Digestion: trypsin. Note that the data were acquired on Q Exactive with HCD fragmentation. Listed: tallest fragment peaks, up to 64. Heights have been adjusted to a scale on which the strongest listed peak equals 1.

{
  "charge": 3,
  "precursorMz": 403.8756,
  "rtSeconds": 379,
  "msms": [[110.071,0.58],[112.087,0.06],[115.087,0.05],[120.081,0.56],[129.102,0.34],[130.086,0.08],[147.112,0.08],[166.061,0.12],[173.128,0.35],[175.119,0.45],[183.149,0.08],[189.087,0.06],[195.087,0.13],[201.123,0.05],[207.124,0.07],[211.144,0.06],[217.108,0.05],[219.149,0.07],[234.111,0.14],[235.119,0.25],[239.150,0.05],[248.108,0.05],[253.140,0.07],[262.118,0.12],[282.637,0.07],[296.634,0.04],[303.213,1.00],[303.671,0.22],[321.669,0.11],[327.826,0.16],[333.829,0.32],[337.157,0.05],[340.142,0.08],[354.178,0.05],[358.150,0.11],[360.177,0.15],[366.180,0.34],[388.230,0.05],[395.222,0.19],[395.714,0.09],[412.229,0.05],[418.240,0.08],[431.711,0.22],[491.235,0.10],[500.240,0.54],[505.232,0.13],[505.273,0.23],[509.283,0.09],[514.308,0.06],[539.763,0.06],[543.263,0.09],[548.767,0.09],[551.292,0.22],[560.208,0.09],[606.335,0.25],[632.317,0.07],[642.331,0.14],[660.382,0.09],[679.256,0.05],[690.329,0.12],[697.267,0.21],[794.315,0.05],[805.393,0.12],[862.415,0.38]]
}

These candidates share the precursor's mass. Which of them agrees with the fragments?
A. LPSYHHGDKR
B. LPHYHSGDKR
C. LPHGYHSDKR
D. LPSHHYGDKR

Pick C, LPHGYHSDKR.

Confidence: 99%
Marked peaks:
- y(1), 175.119
- y(2), 303.213
- y(3), 418.240
- y(4), 505.273
- y(4)++, 253.140
- y(5), 642.331
- y(5)++, 321.669
- y(6), 805.393
- y(7), 862.415
- y(7)++, 431.711
- y(8)++, 500.240
- y(8)+++, 333.829
- y(9)++, 548.767
- y(9)+++, 366.180
- b(2), 211.144
- y(8)-H2O++, 491.235
- y(9)-H2O++, 539.763
- a(2), 183.149
- internal HG, 195.087
- internal PH-CO, 207.124
- internal PH, 235.119
- internal HGY, 358.150
- immonium H, 110.071
- immonium R-NH3, 112.087